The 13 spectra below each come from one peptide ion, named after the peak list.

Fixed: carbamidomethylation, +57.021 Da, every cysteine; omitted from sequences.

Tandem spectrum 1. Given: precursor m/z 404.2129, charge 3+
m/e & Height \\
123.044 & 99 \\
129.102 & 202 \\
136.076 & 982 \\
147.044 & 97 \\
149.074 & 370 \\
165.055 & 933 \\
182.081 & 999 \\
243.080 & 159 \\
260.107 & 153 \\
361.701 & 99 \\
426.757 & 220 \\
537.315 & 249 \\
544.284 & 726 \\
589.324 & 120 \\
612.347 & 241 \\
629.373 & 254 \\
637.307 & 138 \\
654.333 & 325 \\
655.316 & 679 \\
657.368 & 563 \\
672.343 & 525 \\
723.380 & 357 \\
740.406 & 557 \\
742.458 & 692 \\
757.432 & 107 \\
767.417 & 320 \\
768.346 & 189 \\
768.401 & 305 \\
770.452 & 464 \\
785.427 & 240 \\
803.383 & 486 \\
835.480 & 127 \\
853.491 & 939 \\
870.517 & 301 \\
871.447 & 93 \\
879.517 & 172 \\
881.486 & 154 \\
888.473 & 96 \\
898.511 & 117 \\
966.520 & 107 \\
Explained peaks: 182.08 is y(1) +Y, 260.11 is b(2) +MQ, 803.38 is b(7), 243.08 is b(2)-NH3, 136.08 is immonium Y
Proposed sequence: MQSGRKDILY, good
Cleavages seen: 3 of 9 | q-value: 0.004 | Termini: one end was not made by the enzyme

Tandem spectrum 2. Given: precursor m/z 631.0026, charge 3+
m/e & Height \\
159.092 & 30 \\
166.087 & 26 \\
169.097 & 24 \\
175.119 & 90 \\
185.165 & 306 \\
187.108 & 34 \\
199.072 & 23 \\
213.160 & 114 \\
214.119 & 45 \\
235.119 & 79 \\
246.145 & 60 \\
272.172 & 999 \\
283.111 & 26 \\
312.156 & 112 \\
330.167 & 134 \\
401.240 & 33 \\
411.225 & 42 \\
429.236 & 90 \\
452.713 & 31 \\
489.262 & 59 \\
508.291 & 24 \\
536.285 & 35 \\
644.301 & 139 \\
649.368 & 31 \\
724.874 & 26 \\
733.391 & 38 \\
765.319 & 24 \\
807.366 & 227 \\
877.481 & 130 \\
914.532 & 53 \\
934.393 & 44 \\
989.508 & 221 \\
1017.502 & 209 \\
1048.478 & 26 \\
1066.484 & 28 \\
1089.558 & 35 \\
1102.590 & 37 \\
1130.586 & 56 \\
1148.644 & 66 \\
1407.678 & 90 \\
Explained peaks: 175.12 is y(1) +R, 272.17 is y(2) +P, 914.53 is y(8), 1148.64 is y(10) +PH, 213.16 is b(2) +LV, 185.17 is a(2), 169.10 is int(VS-H2O), 187.11 is int(VS), 235.12 is int(PH), 536.29 is int(PHSTI), 649.37 is int(PHSTII)
Proposed sequence: LVSSGSPDPHSTIIIDPR, good
Cleavages seen: 5 of 17 | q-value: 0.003 | From protein: Pre-rRNA-processing protein pro-1 (pro-1, Q22006) | Protein's organism: Caenorhabditis elegans | Termini: one end was not made by the enzyme

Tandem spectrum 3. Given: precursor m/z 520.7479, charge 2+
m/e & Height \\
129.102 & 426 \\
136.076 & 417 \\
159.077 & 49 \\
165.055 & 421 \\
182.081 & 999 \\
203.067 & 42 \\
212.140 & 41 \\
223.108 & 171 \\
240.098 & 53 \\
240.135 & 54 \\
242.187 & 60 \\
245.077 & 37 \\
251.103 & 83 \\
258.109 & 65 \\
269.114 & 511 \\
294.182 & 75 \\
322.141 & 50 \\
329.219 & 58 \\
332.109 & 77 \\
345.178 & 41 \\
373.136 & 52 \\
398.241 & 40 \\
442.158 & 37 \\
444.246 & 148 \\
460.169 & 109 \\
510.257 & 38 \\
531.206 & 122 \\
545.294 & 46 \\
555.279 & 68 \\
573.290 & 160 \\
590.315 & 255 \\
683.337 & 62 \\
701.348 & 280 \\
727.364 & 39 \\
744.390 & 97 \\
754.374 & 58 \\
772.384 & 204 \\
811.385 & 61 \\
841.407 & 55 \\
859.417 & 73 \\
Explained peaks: 182.08 is y(1) +Y, 269.11 is y(2) +S, 242.19 is b(2) +KL, 329.22 is b(3) +S, 444.25 is b(4) +D, 573.29 is b(5) +E, 701.35 is b(6) +Q, 772.38 is b(7) +A, 859.42 is b(8) +S, 251.10 is y(2)-H2O, 322.14 is y(3)-H2O, 555.28 is b(5)-H2O, 683.34 is b(6)-H2O, 754.37 is b(7)-H2O, 841.41 is b(8)-H2O, 545.29 is a(5), 744.39 is a(7), 159.08 is int(AS), 203.07 is int(SD), 240.10 is int(EQ-H2O), 245.08 is int(DE), 258.11 is int(EQ), 332.11 is int(SDE), 373.14 is int(DEQ), 460.17 is int(SDEQ), 136.08 is immonium Y
Proposed sequence: KLSDEQASY, firm
Cleavages seen: 7 of 8 | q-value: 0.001 | From protein: Adenosylhomocysteinase (ahcy-1, P27604) | Protein's organism: Caenorhabditis elegans | Termini: one end was not made by the enzyme

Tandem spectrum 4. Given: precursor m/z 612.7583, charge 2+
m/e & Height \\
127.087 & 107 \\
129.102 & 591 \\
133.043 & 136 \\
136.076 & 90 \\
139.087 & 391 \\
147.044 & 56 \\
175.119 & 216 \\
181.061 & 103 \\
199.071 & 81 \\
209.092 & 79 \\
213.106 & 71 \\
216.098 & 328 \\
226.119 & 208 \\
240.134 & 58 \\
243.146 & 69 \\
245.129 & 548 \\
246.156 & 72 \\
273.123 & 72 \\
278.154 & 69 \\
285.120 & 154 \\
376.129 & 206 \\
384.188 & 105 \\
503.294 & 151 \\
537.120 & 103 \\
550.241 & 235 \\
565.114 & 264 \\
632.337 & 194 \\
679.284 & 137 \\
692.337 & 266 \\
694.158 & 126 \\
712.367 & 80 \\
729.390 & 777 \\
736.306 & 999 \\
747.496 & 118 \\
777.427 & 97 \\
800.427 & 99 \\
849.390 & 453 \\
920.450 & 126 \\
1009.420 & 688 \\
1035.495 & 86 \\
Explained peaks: 175.12 is y(1) +R, 246.16 is y(2) +A, 550.24 is y(5) +CGS, 679.28 is y(6) +E, 736.31 is y(7) +G, 849.39 is y(8) +L, 1009.42 is y(9) +C, 216.10 is b(2) +SQ, 376.13 is b(3) +C, 199.07 is b(2)-NH3, 133.04 is immonium C(cam)
Proposed sequence: SQCLGECGSAR, firm
Cleavages seen: 7 of 10 | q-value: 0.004 | Termini: one end was not made by the enzyme

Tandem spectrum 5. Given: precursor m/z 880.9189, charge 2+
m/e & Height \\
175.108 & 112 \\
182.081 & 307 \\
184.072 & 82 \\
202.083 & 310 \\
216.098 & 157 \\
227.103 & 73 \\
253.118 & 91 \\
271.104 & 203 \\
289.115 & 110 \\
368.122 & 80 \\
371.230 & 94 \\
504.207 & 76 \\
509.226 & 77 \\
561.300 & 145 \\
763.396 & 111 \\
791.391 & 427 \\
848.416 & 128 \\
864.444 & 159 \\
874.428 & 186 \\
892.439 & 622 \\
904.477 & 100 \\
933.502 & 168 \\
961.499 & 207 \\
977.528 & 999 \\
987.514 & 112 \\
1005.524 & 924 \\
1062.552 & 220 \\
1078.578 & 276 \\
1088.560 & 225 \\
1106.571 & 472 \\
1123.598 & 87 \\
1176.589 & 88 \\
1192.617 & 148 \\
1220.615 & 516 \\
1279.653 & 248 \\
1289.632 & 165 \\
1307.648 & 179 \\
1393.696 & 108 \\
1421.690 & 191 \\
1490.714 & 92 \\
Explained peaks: 182.08 is y(1) +Y, 253.12 is y(2) +A, 561.30 is b(5), 791.39 is b(7) +TE, 892.44 is b(8) +T, 1005.52 is b(9) +I, 1106.57 is b(10) +T, 1220.62 is b(11) +N, 1307.65 is b(12) +S, 1421.69 is b(13) +N, 874.43 is b(8)-H2O, 987.51 is b(9)-H2O, 1088.56 is b(10)-H2O, 1289.63 is b(12)-H2O, 1490.71 is b(14)-H2O, 175.11 is a(2), 763.40 is a(7), 864.44 is a(8), 977.53 is a(9), 1078.58 is a(10), 1192.62 is a(11), 1279.65 is a(12), 1393.70 is a(13), 184.07 is int(NS-H2O), 202.08 is int(NS), 216.10 is int(TN), 271.10 is int(SNS-H2O), 289.12 is int(SNS)
Proposed sequence: TTTTRTETITNSNSAY, firm
Cleavages seen: 10 of 15 | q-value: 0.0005 | From protein: Na(+)/H(+) exchange regulatory cofactor-like protein nrfl-1 (nrfl-1, G5EDM4) | Protein's organism: Caenorhabditis elegans | Termini: one end was not made by the enzyme

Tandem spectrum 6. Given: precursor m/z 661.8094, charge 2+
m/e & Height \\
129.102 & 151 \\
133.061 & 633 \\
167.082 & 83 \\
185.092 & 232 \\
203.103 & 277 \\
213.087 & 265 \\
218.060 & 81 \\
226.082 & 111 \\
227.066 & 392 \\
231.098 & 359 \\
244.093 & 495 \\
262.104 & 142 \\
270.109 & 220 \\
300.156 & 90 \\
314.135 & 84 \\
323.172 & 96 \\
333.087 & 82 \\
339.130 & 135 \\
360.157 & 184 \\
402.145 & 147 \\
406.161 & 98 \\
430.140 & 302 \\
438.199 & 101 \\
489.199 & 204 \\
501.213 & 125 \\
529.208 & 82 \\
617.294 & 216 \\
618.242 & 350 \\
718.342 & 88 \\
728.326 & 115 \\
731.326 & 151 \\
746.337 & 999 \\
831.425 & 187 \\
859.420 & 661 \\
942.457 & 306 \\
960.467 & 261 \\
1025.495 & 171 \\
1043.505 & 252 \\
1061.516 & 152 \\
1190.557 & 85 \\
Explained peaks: 133.06 is y(1) +N, 262.10 is y(2) +E, 617.29 is b(5), 746.34 is b(6) +E, 859.42 is b(7) +I, 960.47 is b(8) +T, 1061.52 is b(9) +T, 1190.56 is b(10) +E, 244.09 is y(2)-H2O, 323.17 is b(3)-H2O, 728.33 is b(6)-H2O, 942.46 is b(8)-H2O, 1043.51 is b(9)-H2O, 718.34 is a(6), 831.43 is a(7), 185.09 is int(PD-CO), 203.10 is int(TT), 213.09 is int(PD), 231.10 is int(TE), 360.16 is int(PDF), 406.16 is int(FEE), 489.20 is int(PDFE), 618.24 is int(PDFEE), 731.33 is int(PDFEEI)
Proposed sequence: KPDFEEITTEN, firm
Cleavages seen: 6 of 10 | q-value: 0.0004 | From protein: Protein disulfide-isomerase 2 (pdi-2, Q17770) | Protein's organism: Caenorhabditis elegans | Termini: one end was not made by the enzyme

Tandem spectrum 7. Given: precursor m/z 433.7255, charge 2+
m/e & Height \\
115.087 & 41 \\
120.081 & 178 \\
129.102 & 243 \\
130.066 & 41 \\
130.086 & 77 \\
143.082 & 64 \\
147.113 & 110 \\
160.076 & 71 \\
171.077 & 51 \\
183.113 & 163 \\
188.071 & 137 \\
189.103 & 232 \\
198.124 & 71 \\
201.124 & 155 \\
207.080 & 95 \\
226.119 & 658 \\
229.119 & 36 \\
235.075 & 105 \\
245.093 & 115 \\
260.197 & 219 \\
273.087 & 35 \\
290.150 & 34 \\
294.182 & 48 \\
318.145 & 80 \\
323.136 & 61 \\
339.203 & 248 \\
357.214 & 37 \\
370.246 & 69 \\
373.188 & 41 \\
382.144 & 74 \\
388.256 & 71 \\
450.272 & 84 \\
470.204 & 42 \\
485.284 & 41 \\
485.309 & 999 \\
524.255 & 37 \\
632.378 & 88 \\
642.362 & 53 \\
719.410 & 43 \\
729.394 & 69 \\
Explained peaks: 147.11 is y(1) +K, 260.20 is y(2) +L, 388.26 is y(3) +Q, 485.31 is y(4) +P, 632.38 is y(5) +F, 719.41 is y(6) +S, 235.08 is b(2) +M(+15.99)S, 382.14 is b(3) +F, 129.10 is y(1)-H2O, 130.09 is y(1)-NH3, 370.25 is y(3)-H2O, 171.08 is b(2)-CH4SO, 318.15 is b(3)-CH4SO, 207.08 is a(2), 198.12 is int(PQ-CO), 226.12 is int(PQ), 339.20 is int(PQL), 373.19 is int(FPQ), 120.08 is immonium F
Proposed sequence: M(+15.99)SFPQLK, firm
Cleavages seen: 6 of 6 | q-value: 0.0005 | From protein: Probable methylmalonate-semialdehyde/malonate-semialdehyde dehydrogenase [acylating], mitochondrial (alh-8, P52713) | Protein's organism: Caenorhabditis elegans | Termini: one end was not made by the enzyme

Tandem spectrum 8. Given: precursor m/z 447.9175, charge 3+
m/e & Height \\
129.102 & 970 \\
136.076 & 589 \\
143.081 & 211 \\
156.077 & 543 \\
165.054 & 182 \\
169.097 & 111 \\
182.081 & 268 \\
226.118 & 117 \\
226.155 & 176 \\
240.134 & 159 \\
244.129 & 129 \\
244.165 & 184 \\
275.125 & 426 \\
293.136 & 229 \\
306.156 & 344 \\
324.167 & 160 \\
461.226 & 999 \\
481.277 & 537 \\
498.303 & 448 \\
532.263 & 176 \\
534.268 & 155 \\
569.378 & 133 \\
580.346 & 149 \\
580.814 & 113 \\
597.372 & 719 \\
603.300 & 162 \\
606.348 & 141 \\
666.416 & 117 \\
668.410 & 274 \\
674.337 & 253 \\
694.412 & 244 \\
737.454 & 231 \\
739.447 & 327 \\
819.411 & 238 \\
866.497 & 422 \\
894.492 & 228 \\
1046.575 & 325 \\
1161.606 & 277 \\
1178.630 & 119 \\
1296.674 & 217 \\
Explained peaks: 156.08 is y(1) +H, 293.14 is y(2) +H, 461.23 is y(4) +PA, 532.26 is y(5) +A, 603.30 is y(6) +A, 674.34 is y(7) +A, 498.30 is b(5), 597.37 is b(6) +V, 668.41 is b(7) +A, 739.45 is b(8) +A, 275.13 is y(2)-H2O, 481.28 is b(5)-NH3, 580.35 is b(6)-NH3, 569.38 is a(6), 143.08 is int(AA), 169.10 is int(AP), 240.13 is int(AAP), 306.16 is int(PAH)
Proposed sequence: KAIANVAAAAPAHH, firm
Cleavages seen: 8 of 13 | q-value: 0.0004 | From protein: ATP synthase subunit e, mitochondrial (CELE_F44E5.1, Q9XU97) | Protein's organism: Caenorhabditis elegans | Termini: one end was not made by the enzyme

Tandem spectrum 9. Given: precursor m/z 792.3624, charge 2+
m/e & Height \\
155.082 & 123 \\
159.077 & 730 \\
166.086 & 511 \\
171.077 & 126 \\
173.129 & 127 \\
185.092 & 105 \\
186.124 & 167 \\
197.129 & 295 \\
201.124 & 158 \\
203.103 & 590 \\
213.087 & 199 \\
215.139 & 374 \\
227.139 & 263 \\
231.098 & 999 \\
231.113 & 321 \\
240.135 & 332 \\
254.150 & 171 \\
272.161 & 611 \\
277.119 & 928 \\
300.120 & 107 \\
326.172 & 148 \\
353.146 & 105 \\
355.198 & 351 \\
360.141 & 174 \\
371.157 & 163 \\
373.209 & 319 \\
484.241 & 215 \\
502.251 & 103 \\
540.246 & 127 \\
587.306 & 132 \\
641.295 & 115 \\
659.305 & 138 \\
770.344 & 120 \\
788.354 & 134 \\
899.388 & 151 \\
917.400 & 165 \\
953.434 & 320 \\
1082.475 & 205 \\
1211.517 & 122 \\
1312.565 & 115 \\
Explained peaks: 166.09 is y(1) +F, 953.43 is y(9), 1082.48 is y(10) +E, 1211.52 is y(11) +E, 1312.57 is y(12) +T, 159.08 is b(2) +SA, 272.16 is b(3) +L, 373.21 is b(4) +T, 502.25 is b(5) +E, 277.12 is y(2)-H2O, 254.15 is b(3)-H2O, 355.20 is b(4)-H2O, 484.24 is b(5)-H2O, 186.12 is int(GK), 197.13 is int(LT-H2O), 203.10 is int(TE-CO), 213.09 is int(TE-H2O), 215.14 is int(LT), 231.10 is int(TE), 360.14 is int(TEE)
Proposed sequence: SALTEEGKNNGSTEF, good
Cleavages seen: 6 of 14 | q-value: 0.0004 | From protein: Large ribosomal subunit protein uL3 (rpl-3, P50880) | Protein's organism: Caenorhabditis elegans | Termini: one end was not made by the enzyme

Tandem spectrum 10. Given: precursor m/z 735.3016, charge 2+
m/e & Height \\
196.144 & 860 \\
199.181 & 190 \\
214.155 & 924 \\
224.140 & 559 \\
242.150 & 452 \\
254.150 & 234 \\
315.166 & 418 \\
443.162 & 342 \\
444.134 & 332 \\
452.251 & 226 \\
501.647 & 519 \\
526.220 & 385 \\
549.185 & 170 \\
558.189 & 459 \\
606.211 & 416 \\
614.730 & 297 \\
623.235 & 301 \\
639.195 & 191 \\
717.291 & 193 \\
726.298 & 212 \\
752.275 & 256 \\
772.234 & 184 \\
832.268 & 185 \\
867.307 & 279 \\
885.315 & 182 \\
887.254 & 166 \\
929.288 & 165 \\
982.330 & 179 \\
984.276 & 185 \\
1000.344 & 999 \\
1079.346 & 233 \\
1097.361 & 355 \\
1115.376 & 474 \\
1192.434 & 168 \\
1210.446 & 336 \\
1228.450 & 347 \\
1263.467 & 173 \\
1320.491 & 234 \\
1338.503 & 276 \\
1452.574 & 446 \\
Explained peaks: 526.22 is y(5), 885.32 is y(8) +DED, 1000.34 is y(9) +D, 1115.38 is y(10) +D, 1228.45 is y(11) +I, 242.15 is b(2) +QL, 1338.50 is b(12), 623.24 is y(6)-H2O, 752.28 is y(7)-H2O, 867.31 is y(8)-H2O, 982.33 is y(9)-H2O, 1097.36 is y(10)-H2O, 1210.45 is y(11)-H2O, 224.14 is b(2)-H2O, 452.25 is b(4)-H2O, 1263.47 is b(11)-H2O, 1320.49 is b(12)-H2O, 214.16 is a(2), 726.30 is precursor-H2O++
Proposed sequence: QLIDDDEDGLEGL with a calcium ion in place of two protons (+37.947 Da) (unlocalised), good
From protein: 26S rRNA (cytosine-C(5))-methyltransferase nsun-1 (nsun-1, Q9TYV5) | Protein's organism: Caenorhabditis elegans

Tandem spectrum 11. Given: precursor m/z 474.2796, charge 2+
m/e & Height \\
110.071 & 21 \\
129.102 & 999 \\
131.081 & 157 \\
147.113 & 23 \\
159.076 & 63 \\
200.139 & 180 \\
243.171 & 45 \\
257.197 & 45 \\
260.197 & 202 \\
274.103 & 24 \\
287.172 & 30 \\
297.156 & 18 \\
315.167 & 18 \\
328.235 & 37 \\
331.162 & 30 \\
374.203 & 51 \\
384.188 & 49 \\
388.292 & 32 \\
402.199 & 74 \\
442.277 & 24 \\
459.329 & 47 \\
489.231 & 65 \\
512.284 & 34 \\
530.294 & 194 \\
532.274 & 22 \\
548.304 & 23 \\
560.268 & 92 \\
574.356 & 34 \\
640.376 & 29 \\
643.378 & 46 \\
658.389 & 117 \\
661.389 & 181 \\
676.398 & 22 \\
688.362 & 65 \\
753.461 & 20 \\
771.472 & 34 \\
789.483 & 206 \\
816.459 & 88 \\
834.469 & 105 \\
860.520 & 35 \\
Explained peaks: 260.20 is y(2) +KL, 388.29 is y(3) +K, 459.33 is y(4) +A, 574.36 is y(5) +D, 661.39 is y(6) +S, 789.48 is y(7) +K, 860.52 is y(8) +A, 159.08 is b(2) +SA, 287.17 is b(3) +K, 374.20 is b(4) +S, 489.23 is b(5) +D, 560.27 is b(6) +A, 688.36 is b(7) +K, 816.46 is b(8) +K, 243.17 is y(2)-NH3, 643.38 is y(6)-H2O, 771.47 is y(7)-H2O, 131.08 is a(2), 532.27 is a(6), 200.14 is int(AK), 257.20 is int(KK), 274.10 is int(SDA), 315.17 is int(DAK), 328.24 is int(AKK), 331.16 is int(KSD), 402.20 is int(AKSD)
Proposed sequence: SAKSDAKKL, firm
Cleavages seen: 8 of 8 | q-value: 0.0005 | From protein: Large ribosomal subunit protein eL8 (rpl-7A, Q966C6) | Protein's organism: Caenorhabditis elegans | Termini: one end was not made by the enzyme

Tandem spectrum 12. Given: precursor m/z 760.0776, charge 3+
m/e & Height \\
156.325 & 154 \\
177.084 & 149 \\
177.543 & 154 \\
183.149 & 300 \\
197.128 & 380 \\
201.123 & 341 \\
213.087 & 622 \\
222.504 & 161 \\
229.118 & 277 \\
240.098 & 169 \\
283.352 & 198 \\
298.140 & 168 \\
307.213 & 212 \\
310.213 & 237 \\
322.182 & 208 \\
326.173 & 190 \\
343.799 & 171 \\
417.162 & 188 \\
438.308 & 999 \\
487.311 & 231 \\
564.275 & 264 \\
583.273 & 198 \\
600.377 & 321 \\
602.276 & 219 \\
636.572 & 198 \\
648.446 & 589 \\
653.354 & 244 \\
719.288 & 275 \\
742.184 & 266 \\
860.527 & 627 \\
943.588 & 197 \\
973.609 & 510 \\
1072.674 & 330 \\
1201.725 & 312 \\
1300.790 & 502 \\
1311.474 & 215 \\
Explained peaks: 438.31 is b(4), 648.45 is b(6) +PL, 860.53 is b(8) +PD, 973.61 is b(9) +L, 487.31 is b(9)++, 1072.67 is b(10) +V, 1201.73 is b(11) +E, 1300.79 is b(12) +V, 417.16 is y(4)-NH3, 307.21 is b(3)-H2O, 197.13 is int(PV), 201.12 is int(DL-CO), 213.09 is int(PD), 229.12 is int(DL), 310.21 is int(PVI), 326.17 is int(LPD), 653.35 is int(PDLVEV)
Proposed sequence: KPVIPLPDLVEVKTGEEGEQT, good
Cleavages seen: 7 of 20 | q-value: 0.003 | From protein: Nuclear Pore complex Protein (npp-9, Q86G90) | Protein's organism: Caenorhabditis elegans | Termini: one end was not made by the enzyme

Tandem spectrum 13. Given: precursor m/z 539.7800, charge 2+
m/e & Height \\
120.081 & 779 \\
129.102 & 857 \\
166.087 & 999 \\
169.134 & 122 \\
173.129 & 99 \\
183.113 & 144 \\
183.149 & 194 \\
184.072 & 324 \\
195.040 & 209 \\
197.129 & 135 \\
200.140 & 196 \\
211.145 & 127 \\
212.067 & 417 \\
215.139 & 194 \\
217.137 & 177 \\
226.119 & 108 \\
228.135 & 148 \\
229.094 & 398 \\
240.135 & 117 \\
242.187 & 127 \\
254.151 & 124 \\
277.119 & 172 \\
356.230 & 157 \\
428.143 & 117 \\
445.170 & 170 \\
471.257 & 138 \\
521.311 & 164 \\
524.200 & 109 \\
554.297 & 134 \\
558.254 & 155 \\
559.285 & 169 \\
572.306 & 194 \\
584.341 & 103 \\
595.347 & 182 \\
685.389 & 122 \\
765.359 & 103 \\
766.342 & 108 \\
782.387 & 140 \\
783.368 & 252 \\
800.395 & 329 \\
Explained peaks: 166.09 is y(1) +F, 521.31 is y(4) +KNI, 229.09 is b(2) +NN, 445.17 is b(4) +TD, 558.25 is b(5) +L, 800.40 is b(7) +KN, 212.07 is b(2)-NH3, 428.14 is b(4)-NH3, 782.39 is b(7)-H2O, 783.37 is b(7)-NH3, 200.14 is int(NI-CO), 228.14 is int(NI), 242.19 is int(LK), 356.23 is int(LKN), 471.26 is int(DLKN), 120.08 is immonium F
Proposed sequence: NNTDLKNIF, firm
Cleavages seen: 5 of 8 | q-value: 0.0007 | From protein: Nucleolin homolog 1 (nucl-1, O45181) | Protein's organism: Caenorhabditis elegans | Termini: one end was not made by the enzyme

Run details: In terms of species, the sample is from Caenorhabditis elegans. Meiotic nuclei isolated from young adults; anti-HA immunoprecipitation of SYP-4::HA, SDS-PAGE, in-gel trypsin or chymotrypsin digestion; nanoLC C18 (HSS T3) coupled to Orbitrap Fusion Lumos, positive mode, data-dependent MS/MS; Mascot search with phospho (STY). Proteins were proteolysed with chymotrypsin.